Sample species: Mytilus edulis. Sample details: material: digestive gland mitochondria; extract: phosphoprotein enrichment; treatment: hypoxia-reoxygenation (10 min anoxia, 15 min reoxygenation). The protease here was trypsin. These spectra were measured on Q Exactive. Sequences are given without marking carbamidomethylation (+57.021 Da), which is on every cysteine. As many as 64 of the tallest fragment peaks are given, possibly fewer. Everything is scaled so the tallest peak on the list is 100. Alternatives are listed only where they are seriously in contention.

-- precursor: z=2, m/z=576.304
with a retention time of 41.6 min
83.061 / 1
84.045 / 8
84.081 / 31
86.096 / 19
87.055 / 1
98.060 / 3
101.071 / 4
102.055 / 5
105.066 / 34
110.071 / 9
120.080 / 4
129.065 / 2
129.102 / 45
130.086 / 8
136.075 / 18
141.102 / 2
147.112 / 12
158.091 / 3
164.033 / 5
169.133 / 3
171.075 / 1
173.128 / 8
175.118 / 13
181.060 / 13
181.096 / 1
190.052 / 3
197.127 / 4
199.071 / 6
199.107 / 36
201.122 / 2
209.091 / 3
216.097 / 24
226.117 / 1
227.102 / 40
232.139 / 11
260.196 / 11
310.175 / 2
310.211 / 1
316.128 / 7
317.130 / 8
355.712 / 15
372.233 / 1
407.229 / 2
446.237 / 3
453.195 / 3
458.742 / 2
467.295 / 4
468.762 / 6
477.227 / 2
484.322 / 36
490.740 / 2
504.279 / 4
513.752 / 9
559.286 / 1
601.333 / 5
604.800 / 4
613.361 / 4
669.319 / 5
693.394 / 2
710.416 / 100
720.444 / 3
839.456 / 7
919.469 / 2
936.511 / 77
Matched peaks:
y1	175.118
y4	484.322
y5	613.361
y6	710.416
y6++	355.712
y7	839.456
y8	936.511
y8++	468.762
b2	216.097
y1-NH3	158.091
y4-NH3	467.295
y6-NH3	693.394
b2-NH3	199.071
int PV-CO	169.133
int PV	197.127
int PE-CO	199.107
int PE-H2O	209.091
int QP	226.117
int PE	227.102
int PVI	310.211
int PEPE	453.195
imm E-H2O	84.045
imm L/I	86.096
imm Q	101.071
imm E	102.055
Peptide candidates:
1) SQPEPEPVIR (confidence 99%)
Molecular formula: C50H82N14O17
Monoisotopic mass: 1150.5982 Da
Intensity explained: 60%
Backbone bonds with an ion: 6 of 9
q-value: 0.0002
Order not shown by the fragments: S1-Q2, P7-I9